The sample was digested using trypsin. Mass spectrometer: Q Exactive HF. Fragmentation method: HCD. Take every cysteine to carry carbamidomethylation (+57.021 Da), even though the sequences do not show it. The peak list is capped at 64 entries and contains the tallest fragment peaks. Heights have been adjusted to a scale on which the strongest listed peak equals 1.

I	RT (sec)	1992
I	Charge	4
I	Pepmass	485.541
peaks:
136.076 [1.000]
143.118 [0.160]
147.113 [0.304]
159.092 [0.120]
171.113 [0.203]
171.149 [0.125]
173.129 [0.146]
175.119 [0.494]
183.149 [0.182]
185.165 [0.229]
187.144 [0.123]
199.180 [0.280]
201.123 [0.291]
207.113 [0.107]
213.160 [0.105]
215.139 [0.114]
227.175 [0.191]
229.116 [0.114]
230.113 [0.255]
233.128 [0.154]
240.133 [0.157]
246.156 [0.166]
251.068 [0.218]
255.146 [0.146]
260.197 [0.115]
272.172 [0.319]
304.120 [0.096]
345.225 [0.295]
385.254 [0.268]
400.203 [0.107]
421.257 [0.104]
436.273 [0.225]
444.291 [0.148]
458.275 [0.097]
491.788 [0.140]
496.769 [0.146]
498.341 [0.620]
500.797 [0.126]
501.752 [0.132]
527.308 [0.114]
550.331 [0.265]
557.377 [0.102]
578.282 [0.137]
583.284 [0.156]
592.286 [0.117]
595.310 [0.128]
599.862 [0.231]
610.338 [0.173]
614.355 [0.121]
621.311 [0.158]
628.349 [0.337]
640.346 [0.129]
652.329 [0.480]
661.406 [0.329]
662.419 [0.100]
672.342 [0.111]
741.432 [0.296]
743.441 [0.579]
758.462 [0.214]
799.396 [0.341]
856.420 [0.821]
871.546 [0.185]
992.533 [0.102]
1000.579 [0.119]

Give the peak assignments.
y1 = 175.12; y2 = 246.16; b5-18^2+ = 255.15; y3 = 345.23; y8^2+ = 436.27; y4 = 444.29; y9-18^2+ = 491.79; y9^2+ = 500.80; y10^2+ = 550.33; y5 = 557.38; y11^2+ = 599.86; b6-18 = 610.34; b6 = 628.35; b7 = 741.43; y7 = 743.44; y8 = 871.55; y9 = 1000.58

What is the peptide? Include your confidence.
KPLGMTLVVEKGELVVAR
How sure: 99%
Probable co-eluting peptide: RKEDNYLTYPYLIPR, charge 4, m/z 486.01; its peaks: y2 = 272.17; y3 = 385.25; y4 = 498.34; y5 = 661.41; y6 = 758.46